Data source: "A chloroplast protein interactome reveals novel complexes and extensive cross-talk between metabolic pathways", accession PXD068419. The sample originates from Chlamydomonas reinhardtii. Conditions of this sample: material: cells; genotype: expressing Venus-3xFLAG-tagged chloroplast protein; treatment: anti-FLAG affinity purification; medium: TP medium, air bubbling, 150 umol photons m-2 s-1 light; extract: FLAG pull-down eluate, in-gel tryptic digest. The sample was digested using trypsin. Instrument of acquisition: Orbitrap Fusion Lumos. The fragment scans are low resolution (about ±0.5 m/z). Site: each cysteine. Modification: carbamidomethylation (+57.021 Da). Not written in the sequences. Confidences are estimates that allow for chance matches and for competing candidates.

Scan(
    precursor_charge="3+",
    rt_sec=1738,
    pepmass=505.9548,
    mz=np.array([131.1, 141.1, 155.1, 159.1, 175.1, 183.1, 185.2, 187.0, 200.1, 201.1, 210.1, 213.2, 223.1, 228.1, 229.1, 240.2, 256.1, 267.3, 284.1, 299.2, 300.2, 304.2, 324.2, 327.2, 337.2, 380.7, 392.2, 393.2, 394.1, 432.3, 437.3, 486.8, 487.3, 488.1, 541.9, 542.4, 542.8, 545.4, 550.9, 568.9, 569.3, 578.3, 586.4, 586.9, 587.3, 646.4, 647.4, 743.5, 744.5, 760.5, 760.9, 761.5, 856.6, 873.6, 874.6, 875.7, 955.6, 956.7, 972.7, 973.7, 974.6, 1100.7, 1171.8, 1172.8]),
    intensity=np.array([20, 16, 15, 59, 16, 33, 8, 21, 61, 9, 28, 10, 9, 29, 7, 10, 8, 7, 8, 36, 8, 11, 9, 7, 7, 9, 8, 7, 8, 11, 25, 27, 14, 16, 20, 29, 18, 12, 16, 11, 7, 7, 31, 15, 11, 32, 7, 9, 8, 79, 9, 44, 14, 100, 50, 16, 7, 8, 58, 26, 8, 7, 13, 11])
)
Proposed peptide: ASSVAQVLNTLKER
How sure: 0.99
PTMs: none
Chemical formula: C64H114N20O22
Bond coverage: 11 of 13
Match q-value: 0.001
Source protein: ATP synthase subunit alpha, chloroplastic (atpA, P26526)
Organism: Chlamydomonas reinhardtii
Observed mass: 1514.843 Da
Stretches of unproven order: A1-S2, S3-V4
Peak annotations: 175.1 -> y1, 304.2 -> y2, 432.3 -> y3, 545.4 -> y4, 646.4 -> y5, 760.5 -> y6, 380.7 -> y6²⁺, 873.6 -> y7, 437.3 -> y7²⁺, 972.7 -> y8, 487.3 -> y8²⁺, 1100.7 -> y9, 550.9 -> y9²⁺, 1171.8 -> y10, 586.4 -> y10²⁺, 159.1 -> b2, 743.5 -> y6-NH3, 955.6 -> y8-NH3, 541.9 -> y9-H2O²⁺, 141.1 -> b2-H2O, 228.1 -> b3-H2O, 327.2 -> b4-H2O, 131.1 -> a2, 647.4 -> y5 iso1, 874.6 -> y7 iso1, 973.7 -> y8 iso1, 1172.8 -> y10 iso1